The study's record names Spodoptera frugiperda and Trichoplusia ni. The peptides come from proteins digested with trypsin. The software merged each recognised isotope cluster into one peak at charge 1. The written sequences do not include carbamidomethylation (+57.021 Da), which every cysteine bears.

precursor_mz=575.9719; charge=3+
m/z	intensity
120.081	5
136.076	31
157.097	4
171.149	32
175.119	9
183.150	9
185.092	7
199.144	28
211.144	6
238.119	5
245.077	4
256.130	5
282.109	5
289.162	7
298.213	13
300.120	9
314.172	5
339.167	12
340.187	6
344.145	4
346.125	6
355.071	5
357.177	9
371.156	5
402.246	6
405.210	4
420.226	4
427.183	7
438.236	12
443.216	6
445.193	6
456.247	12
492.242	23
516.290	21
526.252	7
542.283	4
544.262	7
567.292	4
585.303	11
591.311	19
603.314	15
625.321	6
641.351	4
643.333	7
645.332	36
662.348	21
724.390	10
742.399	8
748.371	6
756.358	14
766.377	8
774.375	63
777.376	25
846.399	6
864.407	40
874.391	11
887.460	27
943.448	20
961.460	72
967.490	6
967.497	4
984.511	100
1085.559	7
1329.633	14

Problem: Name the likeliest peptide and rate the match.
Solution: VVVVDETPLEENLNR
Confidence in the match: 0.99
Alternative assignments: none

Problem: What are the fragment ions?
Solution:
  171.149 a2
  175.119 y1
  183.150 int(PL-CO)
  199.144 b2
  211.144 int(PL)
  245.077 int(DE)
  289.162 y2
  298.213 b3
  314.172 int(VVD)
  339.167 int(ENL-H2O)
  340.187 int(PLE)
  344.145 int(VDE)
  346.125 int(DET)
  357.177 int(ENL)
  402.246 y3
  443.216 int(VVDE)
  445.193 int(VDET)
  516.290 y4
  641.351 b6
  645.332 y5
  724.390 b7-H2O
  742.399 b7
  756.358 y6-H2O
  774.375 y6
  887.460 y7
  967.490 y8-NH3
  984.511 y8
  1085.559 y9
  1329.633 y11